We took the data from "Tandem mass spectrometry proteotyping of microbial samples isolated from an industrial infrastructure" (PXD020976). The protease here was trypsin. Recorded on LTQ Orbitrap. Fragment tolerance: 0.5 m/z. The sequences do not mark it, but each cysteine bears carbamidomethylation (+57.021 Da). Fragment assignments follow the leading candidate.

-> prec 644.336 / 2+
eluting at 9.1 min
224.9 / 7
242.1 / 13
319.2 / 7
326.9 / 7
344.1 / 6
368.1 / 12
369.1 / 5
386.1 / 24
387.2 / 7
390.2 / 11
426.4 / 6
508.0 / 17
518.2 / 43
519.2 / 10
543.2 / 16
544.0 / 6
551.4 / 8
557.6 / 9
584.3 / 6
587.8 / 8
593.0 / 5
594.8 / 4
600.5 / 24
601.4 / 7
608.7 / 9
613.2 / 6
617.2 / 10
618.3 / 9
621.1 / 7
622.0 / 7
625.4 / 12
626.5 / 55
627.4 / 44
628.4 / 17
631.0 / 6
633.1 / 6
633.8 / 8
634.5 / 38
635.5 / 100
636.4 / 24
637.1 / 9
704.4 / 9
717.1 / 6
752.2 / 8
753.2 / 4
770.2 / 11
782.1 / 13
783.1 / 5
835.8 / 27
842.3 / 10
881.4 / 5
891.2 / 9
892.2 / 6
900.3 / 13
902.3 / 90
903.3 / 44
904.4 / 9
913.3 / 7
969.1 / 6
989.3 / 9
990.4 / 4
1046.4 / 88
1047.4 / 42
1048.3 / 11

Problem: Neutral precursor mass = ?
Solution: 1286.657 Da, where the mass equals 2 times (m/z − 1.00728).

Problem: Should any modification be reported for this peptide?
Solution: No, nothing to report.

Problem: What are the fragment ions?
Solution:
224.9,b(2)-NH3
242.1,b(2)
319.2,y(3)
368.1,b(4)-H2O
386.1,b(4)
387.2,b(4) 13C
390.2,y(4)
518.2,y(6)
519.2,y(6) 13C
584.3,b(6)
587.8,y(13)++
617.2,y(7)
635.5,parent-H2O++
704.4,y(8)
752.2,b(8)-H2O
770.2,b(8)
881.4,b(10)-NH3
902.3,y(10)
903.3,y(10) 13C
989.3,y(11)
990.4,y(11) 13C
1046.4,y(12)
1047.4,y(12) 13C

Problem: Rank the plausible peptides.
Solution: LQGSPTSVGAAGSR
Probability correct: 99%